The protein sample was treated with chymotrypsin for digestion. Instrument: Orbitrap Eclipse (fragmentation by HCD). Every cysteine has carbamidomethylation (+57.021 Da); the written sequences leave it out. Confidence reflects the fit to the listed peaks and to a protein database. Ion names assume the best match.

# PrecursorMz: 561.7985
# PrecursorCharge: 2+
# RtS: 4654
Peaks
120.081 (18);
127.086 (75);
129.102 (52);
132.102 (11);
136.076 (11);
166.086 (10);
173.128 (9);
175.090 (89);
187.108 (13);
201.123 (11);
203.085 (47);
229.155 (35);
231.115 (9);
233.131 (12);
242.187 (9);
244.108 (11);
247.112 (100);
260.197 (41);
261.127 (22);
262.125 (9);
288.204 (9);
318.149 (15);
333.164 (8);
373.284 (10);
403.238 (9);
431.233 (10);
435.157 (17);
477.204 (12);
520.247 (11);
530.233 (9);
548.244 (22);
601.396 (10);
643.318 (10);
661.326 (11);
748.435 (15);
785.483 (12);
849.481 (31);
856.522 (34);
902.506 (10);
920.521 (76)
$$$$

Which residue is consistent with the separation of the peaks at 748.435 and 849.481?
The spacing comes out at 101.046. That corresponds to threonine (T), residue mass 101.048.

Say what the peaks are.
| m/z | ion |
|---|---|
| 132.102 | y1 +L |
| 260.197 | y2 +K |
| 373.284 | y3 +I |
| 601.396 | y5 +DI |
| 748.435 | y6 +M[Oxidation] |
| 849.481 | y7 +T |
| 920.521 | y8 +A |
| 203.085 | b2 +AM |
| 242.187 | y2-H2O |
| 785.483 | y7-CH4SO |
| 856.522 | y8-CH4SO |
| 902.506 | y8-H2O |
| 175.090 | a2 |
| 435.157 | int. ATM[Oxidation]D |
| 477.204 | int. TM[Oxidation]DI |

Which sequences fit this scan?
AMATM[Oxidation]DIIKL
Match probability: 99%
Other candidates: none in contention

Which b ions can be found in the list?
b2.

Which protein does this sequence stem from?
Succinate--CoA ligase [ADP-forming] subunit beta, mitochondrial (SUCLA2, Q9P2R7), residues 328 to 337.